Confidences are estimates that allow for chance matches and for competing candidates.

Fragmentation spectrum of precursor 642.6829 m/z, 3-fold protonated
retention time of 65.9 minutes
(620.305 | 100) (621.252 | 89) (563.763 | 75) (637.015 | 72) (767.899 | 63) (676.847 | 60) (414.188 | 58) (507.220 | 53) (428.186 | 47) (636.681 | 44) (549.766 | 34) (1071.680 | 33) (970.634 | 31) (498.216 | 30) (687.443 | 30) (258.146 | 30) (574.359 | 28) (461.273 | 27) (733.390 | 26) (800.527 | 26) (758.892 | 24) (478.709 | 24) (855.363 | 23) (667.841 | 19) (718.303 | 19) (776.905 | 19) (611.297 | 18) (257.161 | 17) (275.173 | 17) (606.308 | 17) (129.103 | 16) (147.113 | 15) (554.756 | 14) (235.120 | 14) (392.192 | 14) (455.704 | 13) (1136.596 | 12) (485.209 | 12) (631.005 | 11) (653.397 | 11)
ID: C[Cysteinyl]RIEPHTGLLLLSVQK, good
PTMs: cysteinylation on C1; Elemental formula: C83H144N24O24S2; Theoretical neutral mass: 1925.0227 Da; Backbone bonds with an ion: 12 of 15; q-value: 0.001; Taxon: Homo sapiens; Observed mass: 1925.027 Da
Fragment assignments:
* 129.103 = y1-H2O
* 147.113 = y1
* 235.120 = internal PH
* 257.161 = y2-H2O
* 258.146 = y2-NH3
* 275.173 = y2
* 428.186 = b6(2+)
* 461.273 = y4
* 478.709 = b7(2+)
* 498.216 = b8-H2O(2+)
* 507.220 = b8(2+)
* 554.756 = b9-H2O(2+)
* 563.763 = b9(2+)
* 574.359 = y5
* 611.297 = b10-H2O(2+)
* 620.305 = b10(2+)
* 621.252 = b4
* 636.681 = precursor-H2O(3+)
* 637.015 = precursor-H2O(3+) M+1
* 653.397 = y12(2+)
* 667.841 = b11-H2O(2+)
* 676.847 = b11(2+)
* 687.443 = y6
* 718.303 = b5
* 733.390 = b12(2+)
* 767.899 = b13-H2O(2+)
* 776.905 = b13(2+)
* 800.527 = y7
* 855.363 = b6
* 970.634 = y9
* 1071.680 = y10

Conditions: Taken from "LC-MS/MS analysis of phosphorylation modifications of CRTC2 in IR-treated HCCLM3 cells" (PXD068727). Derived from Homo sapiens. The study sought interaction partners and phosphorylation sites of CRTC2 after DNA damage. Sample details: strain: HCCLM3; material: cells; treatment: ionizing irradiation; extract: CRTC2 pull-down, tryptic digest. Digestion was done with trypsin. The instrument was Orbitrap Eclipse, and the fragmentation method was HCD.